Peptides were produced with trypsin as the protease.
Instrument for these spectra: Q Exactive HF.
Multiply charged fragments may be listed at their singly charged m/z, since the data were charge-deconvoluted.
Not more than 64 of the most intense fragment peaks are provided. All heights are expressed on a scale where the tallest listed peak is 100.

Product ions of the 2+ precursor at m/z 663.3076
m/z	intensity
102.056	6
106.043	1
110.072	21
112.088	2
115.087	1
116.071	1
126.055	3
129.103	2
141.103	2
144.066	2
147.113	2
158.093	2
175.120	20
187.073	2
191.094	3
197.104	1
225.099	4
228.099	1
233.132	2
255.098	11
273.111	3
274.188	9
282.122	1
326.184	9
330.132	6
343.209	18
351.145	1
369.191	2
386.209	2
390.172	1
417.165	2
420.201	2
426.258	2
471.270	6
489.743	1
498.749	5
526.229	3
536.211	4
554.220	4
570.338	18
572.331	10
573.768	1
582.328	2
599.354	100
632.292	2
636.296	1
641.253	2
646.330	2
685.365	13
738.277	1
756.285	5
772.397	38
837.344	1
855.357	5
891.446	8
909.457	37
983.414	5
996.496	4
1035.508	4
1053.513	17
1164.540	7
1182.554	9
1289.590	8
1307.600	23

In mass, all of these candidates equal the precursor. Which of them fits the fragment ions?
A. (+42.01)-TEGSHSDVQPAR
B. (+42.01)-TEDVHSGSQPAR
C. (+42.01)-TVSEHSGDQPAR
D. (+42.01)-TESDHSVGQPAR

Answer: A
The matched b and y ions number 20 for A, 9 for B, 7 for C and 9 for D.

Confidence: very strong
Marked peaks: Imm-E (102.056), Imm-H (110.072), Imm-R-NH3 (112.088), a1 (116.071), b1 (144.066), y1-NH3 (158.093), y1 (175.120), internal-EG (187.073), internal-SH-CO (197.104), internal-SH (225.099), b2-H2O (255.098), b2 (273.111), internal-GSH (282.122), y3-NH3 (326.184), b3 (330.132), y3 (343.209), b4 (417.165), y4 (471.270), y9-H2O++ (489.743), y9++ (498.749), a5 (526.229), b5-H2O (536.211), b5 (554.220), y5 (570.338), b6 (641.253), y6 (685.365), b7-H2O (738.277), b7 (756.285), y7 (772.397), b8-H2O (837.344), b8 (855.357), y8-H2O (891.446), y8 (909.457), b9 (983.414), y9 (996.496), y10-H2O (1035.508), y10 (1053.513), y11-H2O (1164.540), y11 (1182.554)